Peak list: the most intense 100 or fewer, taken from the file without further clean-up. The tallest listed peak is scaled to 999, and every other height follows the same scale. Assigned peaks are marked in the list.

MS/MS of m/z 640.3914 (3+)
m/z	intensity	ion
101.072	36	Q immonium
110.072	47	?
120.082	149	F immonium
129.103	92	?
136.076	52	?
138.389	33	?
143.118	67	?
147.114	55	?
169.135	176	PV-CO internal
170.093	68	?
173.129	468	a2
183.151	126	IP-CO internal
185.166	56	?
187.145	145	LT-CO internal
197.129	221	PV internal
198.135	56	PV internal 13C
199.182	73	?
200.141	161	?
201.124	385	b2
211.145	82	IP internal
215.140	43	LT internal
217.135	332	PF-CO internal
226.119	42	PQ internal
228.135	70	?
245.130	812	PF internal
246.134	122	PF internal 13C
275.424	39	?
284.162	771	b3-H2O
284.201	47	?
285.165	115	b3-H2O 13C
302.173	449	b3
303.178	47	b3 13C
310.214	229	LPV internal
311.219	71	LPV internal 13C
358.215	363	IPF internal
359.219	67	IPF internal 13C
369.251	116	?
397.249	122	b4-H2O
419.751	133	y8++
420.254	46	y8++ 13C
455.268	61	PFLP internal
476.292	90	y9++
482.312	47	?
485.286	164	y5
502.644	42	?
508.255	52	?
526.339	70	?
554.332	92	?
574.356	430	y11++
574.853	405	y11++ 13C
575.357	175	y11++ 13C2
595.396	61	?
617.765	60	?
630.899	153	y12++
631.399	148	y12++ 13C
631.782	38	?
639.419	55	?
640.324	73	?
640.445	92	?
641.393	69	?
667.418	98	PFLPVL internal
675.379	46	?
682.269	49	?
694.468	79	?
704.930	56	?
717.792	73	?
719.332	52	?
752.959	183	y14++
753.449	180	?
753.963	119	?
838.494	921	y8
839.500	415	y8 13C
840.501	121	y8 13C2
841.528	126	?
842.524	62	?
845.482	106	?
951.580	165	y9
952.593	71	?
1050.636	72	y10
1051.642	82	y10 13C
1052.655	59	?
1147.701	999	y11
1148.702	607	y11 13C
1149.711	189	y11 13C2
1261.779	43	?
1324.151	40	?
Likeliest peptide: SLTIPFLPVLPQKPGGVR
Estimated confidence: high, 99%
Other candidates: none in contention
Chemical formula: C91H151N23O22
Error: +6.2 ppm
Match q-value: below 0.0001
Organism: Saccharomyces cerevisiae
Neutral mass: 1918.152 Da

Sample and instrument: Species sampled: Saccharomyces cerevisiae. Sample details: material: mitochondria; genotype: wild type; method: Orbitrap Exploris 480, DDA positive mode. Digest: trypsin. The peptide ions were fragmented by HCD.